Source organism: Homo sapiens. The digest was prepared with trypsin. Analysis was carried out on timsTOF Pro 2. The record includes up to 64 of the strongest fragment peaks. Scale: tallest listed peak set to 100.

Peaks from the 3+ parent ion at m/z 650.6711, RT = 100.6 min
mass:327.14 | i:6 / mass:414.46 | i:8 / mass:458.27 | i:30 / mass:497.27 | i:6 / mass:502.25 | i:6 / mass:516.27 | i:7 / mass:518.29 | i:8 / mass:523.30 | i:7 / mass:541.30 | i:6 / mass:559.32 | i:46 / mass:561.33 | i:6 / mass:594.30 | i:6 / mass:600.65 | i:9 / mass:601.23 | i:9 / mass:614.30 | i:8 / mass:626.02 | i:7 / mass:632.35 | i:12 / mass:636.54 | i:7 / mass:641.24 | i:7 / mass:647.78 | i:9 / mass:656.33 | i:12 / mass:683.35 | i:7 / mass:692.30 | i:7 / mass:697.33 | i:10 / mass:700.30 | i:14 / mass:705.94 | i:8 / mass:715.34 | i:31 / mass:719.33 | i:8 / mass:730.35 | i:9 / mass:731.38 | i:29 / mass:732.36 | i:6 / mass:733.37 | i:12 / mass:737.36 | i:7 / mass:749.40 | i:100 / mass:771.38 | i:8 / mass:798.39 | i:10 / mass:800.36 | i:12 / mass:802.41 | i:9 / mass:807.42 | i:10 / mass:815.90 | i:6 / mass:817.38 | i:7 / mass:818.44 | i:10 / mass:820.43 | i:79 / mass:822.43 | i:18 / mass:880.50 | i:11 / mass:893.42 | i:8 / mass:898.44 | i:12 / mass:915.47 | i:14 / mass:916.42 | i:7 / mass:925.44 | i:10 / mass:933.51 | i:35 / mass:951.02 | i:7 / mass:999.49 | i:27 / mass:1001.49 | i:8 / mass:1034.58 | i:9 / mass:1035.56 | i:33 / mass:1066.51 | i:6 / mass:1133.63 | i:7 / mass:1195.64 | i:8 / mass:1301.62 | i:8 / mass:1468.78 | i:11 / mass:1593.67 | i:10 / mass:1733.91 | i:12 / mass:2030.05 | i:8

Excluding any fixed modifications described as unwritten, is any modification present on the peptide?
Yes, the peptide has oxidation to kynurenine on W13.

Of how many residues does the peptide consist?
A total of 18 residues.

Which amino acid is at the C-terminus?
R, arginine.

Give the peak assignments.
458.27 y4, 559.32 y5, 749.40 y6, 820.43 y7, 933.51 y8, 1034.58 y9, 1133.63 y10, 502.25 b5, 730.35 b7, 731.38 y6-H2O, 732.36 y6-NH3, 802.41 y7-H2O, 898.44 b9-H2O, 999.49 b10-H2O

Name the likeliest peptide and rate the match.
VVDTSIDSVTLAW(kyn)TPVSR (0.90)

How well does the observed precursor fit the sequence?
Referenced to the computed m/z of 650.6775, the error is -9.8 ppm.

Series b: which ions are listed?
b5 and b7.

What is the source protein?
Collagen alpha-1(VII) chain (COL7A1, Q02388), residues 964 to 981.

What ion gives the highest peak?
For m/z 749.40, the assignment is y6: the last 6 residues (WTPVSR), charge 1+.